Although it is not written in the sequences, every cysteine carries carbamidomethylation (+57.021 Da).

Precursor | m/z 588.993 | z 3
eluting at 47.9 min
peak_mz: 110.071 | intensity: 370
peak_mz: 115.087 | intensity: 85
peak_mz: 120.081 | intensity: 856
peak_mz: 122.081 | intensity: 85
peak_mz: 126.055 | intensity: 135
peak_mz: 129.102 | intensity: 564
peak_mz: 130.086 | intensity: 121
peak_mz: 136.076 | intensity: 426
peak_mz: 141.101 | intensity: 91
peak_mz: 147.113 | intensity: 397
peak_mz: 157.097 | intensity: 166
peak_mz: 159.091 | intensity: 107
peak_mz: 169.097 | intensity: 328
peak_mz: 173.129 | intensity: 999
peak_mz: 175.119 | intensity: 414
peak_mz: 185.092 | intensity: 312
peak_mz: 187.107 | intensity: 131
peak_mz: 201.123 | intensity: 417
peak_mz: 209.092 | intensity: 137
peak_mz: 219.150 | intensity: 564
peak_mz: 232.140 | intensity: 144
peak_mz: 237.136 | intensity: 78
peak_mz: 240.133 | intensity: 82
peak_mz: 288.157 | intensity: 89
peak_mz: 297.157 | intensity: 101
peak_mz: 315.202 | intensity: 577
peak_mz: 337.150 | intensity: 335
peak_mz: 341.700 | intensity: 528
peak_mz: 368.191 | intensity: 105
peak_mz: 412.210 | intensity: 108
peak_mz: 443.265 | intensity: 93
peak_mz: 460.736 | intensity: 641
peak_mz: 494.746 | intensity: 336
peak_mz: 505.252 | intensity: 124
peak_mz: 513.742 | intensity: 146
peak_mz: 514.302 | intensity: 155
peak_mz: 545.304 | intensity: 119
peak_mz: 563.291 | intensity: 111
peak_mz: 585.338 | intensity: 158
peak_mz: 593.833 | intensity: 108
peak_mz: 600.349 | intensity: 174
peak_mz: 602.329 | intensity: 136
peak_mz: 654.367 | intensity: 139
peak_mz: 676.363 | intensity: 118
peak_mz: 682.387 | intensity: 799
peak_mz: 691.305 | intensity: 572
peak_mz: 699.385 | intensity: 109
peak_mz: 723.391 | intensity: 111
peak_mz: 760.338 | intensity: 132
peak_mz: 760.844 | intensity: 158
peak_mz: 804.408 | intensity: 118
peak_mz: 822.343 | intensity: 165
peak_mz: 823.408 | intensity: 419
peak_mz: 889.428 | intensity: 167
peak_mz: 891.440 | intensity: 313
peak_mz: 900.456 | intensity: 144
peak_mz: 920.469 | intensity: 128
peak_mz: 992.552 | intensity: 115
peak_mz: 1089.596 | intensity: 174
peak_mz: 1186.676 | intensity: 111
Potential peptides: {"SISPPPPPPAAAPAAGAPAK": "near certain, 99%"}
Formula: C81H129N21O23
Calculated mass: 1763.9570 Da
Matched intensity: 39%
Cleavages seen: 11 of 19
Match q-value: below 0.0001
From protein: Dihydrolipoamide acetyltransferase component of pyruvate dehydrogenase complex (LOC101257857, A0A3Q7GDJ7)
Protein positions: 207-226
Protein's organism: Solanum lycopersicum
Ion assignments:
a2: 173.129
y8: 682.387
y3: 315.202
y1-H2O: 129.102
y8^2: 341.700
b2: 201.123
y1: 147.113
y13: 1089.596
y7: 585.338
y6: 514.302
y1-NH3: 130.086
y13^2: 545.304
b7: 676.363
y12: 992.552
y14: 1186.676
y14^2: 593.833
int PAAGA: 368.191
int PAAG: 297.157
y5: 443.265
b3: 288.157
int PAA: 240.133

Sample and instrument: The sample was prepared from Solanum lycopersicum. The proteins were cleaved with trypsin. Instrument | Q Exactive.